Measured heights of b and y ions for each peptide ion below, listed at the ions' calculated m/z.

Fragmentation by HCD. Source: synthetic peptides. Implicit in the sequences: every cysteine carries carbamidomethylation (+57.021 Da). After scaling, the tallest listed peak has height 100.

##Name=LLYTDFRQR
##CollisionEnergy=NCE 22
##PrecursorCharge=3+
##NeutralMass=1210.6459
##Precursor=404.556
n,M/Z,Relative intensity,ion
1,175.119,1,y1
2,227.175,6,b2
3,303.178,1,y2
4,303.677,14,y4²⁺
5,361.191,1,y5²⁺
6,390.239,1,b3
7,411.714,5,y6²⁺
8,493.246,100,y7²⁺
9,519.274,1,b8²⁺
10,549.788,31,y8²⁺

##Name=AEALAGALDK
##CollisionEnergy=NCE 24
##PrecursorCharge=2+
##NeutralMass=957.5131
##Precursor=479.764
n,M/Z,Relative intensity,ion
1,147.113,7,y1
2,201.087,84,b2
3,262.140,4,y2
4,272.124,53,b3
5,344.205,3,y7²⁺
6,375.224,5,y3
7,379.724,7,y8²⁺
8,385.208,16,b4
9,444.245,6,y9²⁺
10,446.261,3,y4
11,456.245,13,b5
12,503.282,49,y5
13,513.267,3,b6
14,574.320,74,y6
15,584.304,4,b7
16,687.404,35,y7
17,758.441,100,y8

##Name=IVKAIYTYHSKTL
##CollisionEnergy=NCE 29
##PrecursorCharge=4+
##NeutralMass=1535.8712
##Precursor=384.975
n,M/Z,Relative intensity,ion
1,132.102,36,y1
2,213.160,17,b2
3,233.150,55,y2
4,293.171,42,y5²⁺
5,338.175,3,y8³⁺
6,341.255,4,b3
7,361.245,20,y3
8,374.703,26,y6²⁺
9,412.292,25,b4
10,425.227,45,y7²⁺
11,442.247,61,y11³⁺
12,448.277,54,y4
13,469.266,9,b12³⁺
14,475.270,48,y12³⁺
15,506.759,100,y8²⁺
16,525.376,6,b5
17,563.301,26,y9²⁺
18,585.336,66,y5
19,598.819,77,y10²⁺
20,662.867,31,y11²⁺
21,748.399,32,y6
22,789.487,2,b7
23,849.446,40,y7
24,1012.510,65,y8
25,1125.594,5,y9
26,1196.631,4,y10

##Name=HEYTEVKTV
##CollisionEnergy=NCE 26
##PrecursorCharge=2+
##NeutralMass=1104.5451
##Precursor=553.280
n,M/Z,Relative intensity,ion
1,110.071,23,Imm-H
2,118.086,2,y1
3,219.134,58,y2
4,267.109,45,b2
5,347.229,22,y3
6,430.172,10,b3
7,444.217,8,b7²⁺
8,446.297,14,y4
9,484.750,1,y8²⁺
10,494.740,79,b8²⁺
11,575.340,2,y5
12,660.262,42,b5
13,676.388,7,y6
14,759.331,100,b6
15,839.451,28,y7
16,887.426,60,b7
17,968.494,16,y8
18,988.473,1,b8

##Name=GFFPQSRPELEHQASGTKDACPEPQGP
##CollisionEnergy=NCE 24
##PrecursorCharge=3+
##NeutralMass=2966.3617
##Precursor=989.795
n,M/Z,Relative intensity,ion
1,173.092,7,y2
2,398.203,60,y4
3,624.299,12,y6
4,713.349,7,b12²⁺
5,777.378,15,b13²⁺
6,784.329,5,y7
7,812.897,16,b14²⁺
8,856.413,9,b15²⁺
9,1057.009,7,b19²⁺
10,1092.527,10,b20²⁺
11,1172.542,20,b21²⁺
12,1196.053,6,y22²⁺
13,1285.590,100,b23²⁺
14,1308.609,9,y24²⁺
15,1343.590,7,y13
16,1414.627,5,y14

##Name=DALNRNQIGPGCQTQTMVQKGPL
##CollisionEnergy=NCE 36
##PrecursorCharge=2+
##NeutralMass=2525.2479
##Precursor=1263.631
n,M/Z,Relative intensity,ion
1,187.071,3,b2
2,229.155,35,y2
3,286.176,23,y3
4,300.155,2,b3
5,414.198,4,b4
6,414.271,82,y4
7,542.330,17,y5
8,570.299,19,b5
9,641.398,7,y6
10,684.342,17,b6
11,763.362,6,b14²⁺
12,772.439,4,y7
13,812.401,42,b7
14,827.392,2,b15²⁺
15,873.486,4,y8
16,877.916,7,b16²⁺
17,925.485,100,b8
18,982.506,58,b9
19,1079.559,2,b10
20,1136.581,6,b11
21,1149.557,30,b21²⁺
22,1198.084,4,b22²⁺
23,1206.118,4,y22²⁺
24,1296.611,5,b12
25,1424.670,3,b13

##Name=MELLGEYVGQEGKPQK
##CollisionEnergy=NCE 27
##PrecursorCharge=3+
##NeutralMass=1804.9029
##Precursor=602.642
n,M/Z,Relative intensity,ion
1,147.113,3,y1
2,261.090,71,b2
3,372.224,16,y3
4,374.174,38,b3
5,407.725,1,y7²⁺
6,436.235,7,y8²⁺
7,485.769,6,y9²⁺
8,487.258,4,b4
9,557.341,8,y5
10,567.301,13,y10²⁺
11,631.822,9,y11²⁺
12,660.333,97,y12²⁺
13,673.323,2,b6
14,686.383,8,y6
15,716.875,69,y13²⁺
16,773.417,100,y14²⁺
17,814.442,3,y7
18,836.386,4,b7
19,837.938,39,y15²⁺
20,871.463,28,y8
21,935.454,1,b8
22,970.532,11,y9
23,1133.595,6,y10
24,1319.659,4,y12

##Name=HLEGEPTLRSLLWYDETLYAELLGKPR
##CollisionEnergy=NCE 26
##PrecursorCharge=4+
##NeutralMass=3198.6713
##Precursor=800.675
n,M/Z,Relative intensity,ion
1,175.119,4,y1
2,229.148,1,y4²⁺
3,251.150,78,b2
4,272.172,33,y2
5,285.690,3,y5²⁺
6,342.232,9,y6²⁺
7,380.193,9,b3
8,382.682,1,b7²⁺
9,400.267,16,y3
10,406.753,9,y7²⁺
11,437.214,1,b4
12,442.272,12,y8²⁺
13,457.288,100,y4
14,517.275,3,b9²⁺
15,523.803,27,y9²⁺
16,556.626,1,y14³⁺
17,560.791,1,b10²⁺
18,566.257,21,b5
19,570.372,55,y5
20,580.345,9,y10²⁺
21,604.309,1,b15³⁺
22,617.333,8,b11²⁺
23,630.869,7,y11²⁺
24,647.323,4,b16³⁺
25,673.875,32,b12²⁺
26,681.006,14,b17³⁺
27,683.456,32,y6
28,695.390,7,y12²⁺
29,718.700,6,b18³⁺
30,752.904,7,y13²⁺
31,766.915,40,b13²⁺
32,773.055,16,b19³⁺
33,796.734,7,b20³⁺
34,812.499,44,y7
35,834.436,4,y14²⁺
36,839.748,3,b21³⁺
37,848.446,23,b14²⁺
38,877.441,3,b8
39,877.443,3,b22³⁺
40,878.815,22,y22³⁺
41,883.536,49,y8
42,905.960,23,b15²⁺
43,915.137,1,b23³⁺
44,927.475,6,y15²⁺
45,940.836,11,y24³⁺
46,970.481,21,b16²⁺
47,983.850,57,y25³⁺
48,1021.005,41,b17²⁺
49,1040.559,1,y17²⁺
50,1046.599,44,y9
51,1077.547,35,b18²⁺
52,1159.079,9,b19²⁺
53,1159.683,6,y10
54,1194.597,6,b20²⁺
55,1259.118,22,b21²⁺
56,1315.661,4,b22²⁺
57,1317.718,1,y22²⁺
58,1346.743,2,b12
59,1372.203,1,b23²⁺
60,1389.774,2,y12
61,1400.713,1,b24²⁺
62,1504.801,1,y13
63,1532.822,1,b13

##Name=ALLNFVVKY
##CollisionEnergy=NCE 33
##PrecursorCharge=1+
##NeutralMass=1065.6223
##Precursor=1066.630
n,M/Z,Relative intensity,ion
1,185.128,24,b2
2,298.213,24,b3
3,310.176,39,y2
4,409.245,20,y3
5,412.255,37,b4
6,508.313,11,y4
7,559.324,100,b5
8,655.381,13,y5
9,658.392,47,b6
10,757.461,14,b7
11,769.424,7,y6

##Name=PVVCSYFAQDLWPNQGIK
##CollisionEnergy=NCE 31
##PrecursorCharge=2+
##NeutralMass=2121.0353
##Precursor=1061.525
n,M/Z,Relative intensity,ion
1,147.113,4,y1
2,197.128,36,b2
3,260.197,1,y2
4,296.197,18,b3
5,317.218,6,y3
6,445.277,5,y4
7,456.228,10,b4
8,543.260,8,b5
9,559.320,4,y5
10,656.373,100,y6
11,706.323,6,b6
12,842.452,23,y7
13,853.391,6,b7
14,924.428,5,b8
15,955.536,9,y8
16,1052.487,3,b9
17,1070.563,11,y9
18,1167.514,6,b10
19,1198.621,8,y10
20,1269.659,15,y11
21,1280.598,3,b11
22,1416.727,14,y12
23,1466.677,2,b12
24,1579.790,7,y13
25,1666.822,7,y14
26,1826.853,5,y15
27,1925.921,1,y16

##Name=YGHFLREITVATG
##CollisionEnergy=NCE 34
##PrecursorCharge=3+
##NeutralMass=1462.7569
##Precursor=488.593
n,M/Z,Relative intensity,ion
1,177.087,91,y2
2,358.151,38,b3
3,387.706,7,b6²⁺
4,452.227,40,b7²⁺
5,505.219,10,b4
6,508.769,47,b8²⁺
7,559.293,100,b9²⁺
8,561.324,5,y6
9,608.827,20,b10²⁺
10,622.343,7,y11²⁺
11,644.346,7,b11²⁺
12,903.447,17,b7
13,1016.531,11,b8
14,1117.579,30,b9
15,1216.647,6,b10

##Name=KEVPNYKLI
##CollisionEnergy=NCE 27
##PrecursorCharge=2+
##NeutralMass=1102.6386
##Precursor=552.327
n,M/Z,Relative intensity,ion
1,132.102,7,y1
2,245.186,49,y2
3,258.145,10,b2
4,357.213,77,b3
5,373.281,15,y3
6,374.224,3,y6²⁺
7,423.758,2,y7²⁺
8,430.237,5,b7²⁺
9,454.266,2,b4
10,486.779,100,b8²⁺
11,536.344,6,y4
12,568.309,10,b5
13,650.387,3,y5
14,731.372,41,b6
15,747.440,85,y6
16,846.508,27,y7
17,859.467,58,b7
18,972.551,6,b8
19,975.551,14,y8

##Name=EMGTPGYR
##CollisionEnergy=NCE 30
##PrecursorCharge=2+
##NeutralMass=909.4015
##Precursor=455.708
n,M/Z,Relative intensity,ion
1,175.119,6,y1
2,246.632,24,y4²⁺
3,261.090,3,b2
4,297.156,1,y5²⁺
5,318.112,1,b3
6,338.182,2,y2
7,395.204,11,y3
8,419.159,1,b4
9,492.257,100,y4
10,593.304,4,y5
11,650.326,41,y6
12,781.366,3,y7

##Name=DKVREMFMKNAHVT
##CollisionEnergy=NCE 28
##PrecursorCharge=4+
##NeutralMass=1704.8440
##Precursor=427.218
n,M/Z,Relative intensity,ion
1,110.071,7,Imm-H
2,120.066,31,y1
3,219.134,10,y2
4,244.129,2,b2
5,250.153,1,b4²⁺
6,271.140,1,y5²⁺
7,314.674,2,b5²⁺
8,335.188,2,y6²⁺
9,343.198,1,b3
10,356.193,6,y3
11,380.195,6,b6²⁺
12,427.214,100,b10³⁺
13,450.893,2,b11³⁺
14,453.729,13,b7²⁺
15,455.225,3,y11³⁺
16,474.242,2,y8²⁺
17,488.248,24,y12³⁺
18,496.580,69,b12³⁺
19,519.249,8,b8²⁺
20,529.603,8,b13³⁺
21,530.946,3,y13³⁺
22,541.273,14,y5
23,583.296,5,b9²⁺
24,669.368,3,y6
25,675.836,1,b11²⁺
26,744.366,13,b12²⁺
27,759.382,3,b6
28,906.450,7,b7
29,1037.491,2,b8